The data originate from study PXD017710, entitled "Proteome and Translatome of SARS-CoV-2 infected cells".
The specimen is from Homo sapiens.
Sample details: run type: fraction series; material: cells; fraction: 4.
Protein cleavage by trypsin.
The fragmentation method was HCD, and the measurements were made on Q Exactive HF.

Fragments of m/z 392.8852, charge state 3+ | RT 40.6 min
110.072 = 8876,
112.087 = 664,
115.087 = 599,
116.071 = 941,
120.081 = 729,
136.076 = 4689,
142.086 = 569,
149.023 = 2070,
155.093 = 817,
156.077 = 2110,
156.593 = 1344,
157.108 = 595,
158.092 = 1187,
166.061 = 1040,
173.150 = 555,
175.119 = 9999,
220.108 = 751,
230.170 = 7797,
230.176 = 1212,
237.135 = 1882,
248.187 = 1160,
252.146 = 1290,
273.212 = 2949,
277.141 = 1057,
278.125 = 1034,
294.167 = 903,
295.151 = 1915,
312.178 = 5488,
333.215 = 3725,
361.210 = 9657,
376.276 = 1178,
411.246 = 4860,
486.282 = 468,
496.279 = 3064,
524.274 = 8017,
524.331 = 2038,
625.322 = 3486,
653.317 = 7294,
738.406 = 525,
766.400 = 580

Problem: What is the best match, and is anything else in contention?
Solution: [TMT6plex]-MYELVHR (confidence 0.99)

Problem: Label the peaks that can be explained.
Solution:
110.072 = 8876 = immonium H,
112.087 = 664 = immonium R-NH3,
115.087 = 599 = ?,
116.071 = 941 = ?,
120.081 = 729 = ?,
136.076 = 4689 = immonium Y,
142.086 = 569 = ?,
149.023 = 2070 = ?,
155.093 = 817 = ?,
156.077 = 2110 = ?,
156.593 = 1344 = y2 2+,
157.108 = 595 = y1-H2O,
158.092 = 1187 = y1-NH3,
166.061 = 1040 = ?,
173.150 = 555 = ?,
175.119 = 9999 = y1,
220.108 = 751 = ?,
230.170 = 7797 = cleaved tag,
230.176 = 1212 = ?,
237.135 = 1882 = internal-VH,
248.187 = 1160 = ?,
252.146 = 1290 = ?,
273.212 = 2949 = ?,
277.141 = 1057 = ?,
278.125 = 1034 = ?,
294.167 = 903 = y2-H2O,
295.151 = 1915 = y2-NH3,
312.178 = 5488 = y2,
333.215 = 3725 = a1,
361.210 = 9657 = b1,
376.276 = 1178 = ?,
411.246 = 4860 = y3,
486.282 = 468 = ?,
496.279 = 3064 = a2,
524.274 = 8017 = b2,
524.331 = 2038 = y4,
625.322 = 3486 = a3,
653.317 = 7294 = b3,
738.406 = 525 = a4,
766.400 = 580 = b4

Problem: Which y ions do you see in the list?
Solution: y1, y2, y3 and y4.

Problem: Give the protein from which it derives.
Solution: mRNA export factor GLE1 (GLE1, Q53GS7), residues 134 to 140.

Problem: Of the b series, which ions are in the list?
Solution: b1, b2, b3 and b4.